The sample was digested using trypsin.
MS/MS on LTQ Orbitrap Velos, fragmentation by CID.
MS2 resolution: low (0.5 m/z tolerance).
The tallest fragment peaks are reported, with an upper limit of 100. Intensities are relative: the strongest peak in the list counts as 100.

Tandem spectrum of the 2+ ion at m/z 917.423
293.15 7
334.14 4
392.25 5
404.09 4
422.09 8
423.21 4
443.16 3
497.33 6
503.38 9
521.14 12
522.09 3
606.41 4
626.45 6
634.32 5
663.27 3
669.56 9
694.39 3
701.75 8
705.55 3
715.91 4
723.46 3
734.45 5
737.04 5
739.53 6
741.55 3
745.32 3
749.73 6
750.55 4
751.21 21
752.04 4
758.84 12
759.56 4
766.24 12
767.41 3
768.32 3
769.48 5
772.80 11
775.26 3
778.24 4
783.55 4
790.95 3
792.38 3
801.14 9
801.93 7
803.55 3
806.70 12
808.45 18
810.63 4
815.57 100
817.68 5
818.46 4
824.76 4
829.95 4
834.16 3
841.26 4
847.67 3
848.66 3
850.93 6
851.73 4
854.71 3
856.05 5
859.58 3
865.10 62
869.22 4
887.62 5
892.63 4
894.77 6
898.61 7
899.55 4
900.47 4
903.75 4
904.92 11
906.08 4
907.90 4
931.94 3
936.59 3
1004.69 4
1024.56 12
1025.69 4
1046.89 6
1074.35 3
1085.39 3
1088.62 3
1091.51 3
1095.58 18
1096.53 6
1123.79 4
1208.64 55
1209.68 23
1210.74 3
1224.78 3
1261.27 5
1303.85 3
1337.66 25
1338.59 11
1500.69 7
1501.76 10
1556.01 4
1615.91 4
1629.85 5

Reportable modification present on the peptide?
No.

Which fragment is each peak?
- 334.14: y3
- 497.33: y4
- 626.45: y5
- 739.53: y6
- 1024.56: b9
- 1095.58: b10
- 1208.64: b11
- 1337.66: b12
- 669.56: b12^2
- 1500.69: b13
- 751.21: b13^2
- 1629.85: b14
- 815.57: b14^2
- 865.10: b15^2
- 792.38: y7-18
- 1025.69: b9 13C
- 1096.53: b10 13C
- 1209.68: b11 13C
- 1338.59: b12 13C

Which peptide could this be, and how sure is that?
VDIDDHTDLAIEYEVS
ID confidence: 99%

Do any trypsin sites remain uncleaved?
None.